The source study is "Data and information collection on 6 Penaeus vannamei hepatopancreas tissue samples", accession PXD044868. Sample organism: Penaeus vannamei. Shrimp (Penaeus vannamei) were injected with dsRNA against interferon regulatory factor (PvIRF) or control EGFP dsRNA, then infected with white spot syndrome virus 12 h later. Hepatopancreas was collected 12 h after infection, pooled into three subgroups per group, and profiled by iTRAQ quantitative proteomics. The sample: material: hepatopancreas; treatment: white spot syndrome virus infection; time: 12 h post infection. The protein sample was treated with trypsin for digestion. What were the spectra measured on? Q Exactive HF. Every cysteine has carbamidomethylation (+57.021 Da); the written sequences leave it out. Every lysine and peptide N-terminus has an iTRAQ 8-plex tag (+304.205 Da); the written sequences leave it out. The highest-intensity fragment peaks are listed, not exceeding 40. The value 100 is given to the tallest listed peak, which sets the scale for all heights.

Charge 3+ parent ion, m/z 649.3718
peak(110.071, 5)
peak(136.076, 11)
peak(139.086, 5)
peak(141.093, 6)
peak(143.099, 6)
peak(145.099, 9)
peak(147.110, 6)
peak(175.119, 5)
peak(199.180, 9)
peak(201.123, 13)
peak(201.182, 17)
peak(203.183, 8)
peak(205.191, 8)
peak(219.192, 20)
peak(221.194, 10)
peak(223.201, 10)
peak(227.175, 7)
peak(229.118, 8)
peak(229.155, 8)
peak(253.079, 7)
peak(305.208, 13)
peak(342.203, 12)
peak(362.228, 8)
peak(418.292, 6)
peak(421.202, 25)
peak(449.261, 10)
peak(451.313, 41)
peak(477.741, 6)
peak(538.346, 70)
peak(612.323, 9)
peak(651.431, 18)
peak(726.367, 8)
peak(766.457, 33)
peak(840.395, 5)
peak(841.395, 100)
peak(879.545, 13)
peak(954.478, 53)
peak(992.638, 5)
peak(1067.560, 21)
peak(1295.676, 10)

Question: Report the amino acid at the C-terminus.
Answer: The residue is lysine (K).

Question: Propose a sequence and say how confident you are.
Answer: GSYNDILLDISK
Conf.: 99%

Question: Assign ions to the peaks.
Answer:
841.395 → b5
538.346 → y2
954.478 → b6
451.313 → y1
766.457 → y4
1067.560 → b7
651.431 → y3
305.208 → intact tag
201.123 → int(IS)
879.545 → y5
342.203 → int(DIL)
136.076 → imm(Y)
1295.676 → b9
449.261 → b2
199.180 → int(IL-CO)
612.323 → b3
229.118 → int(DI)
726.367 → b4
362.228 → b1
227.175 → int(IL)
992.638 → y6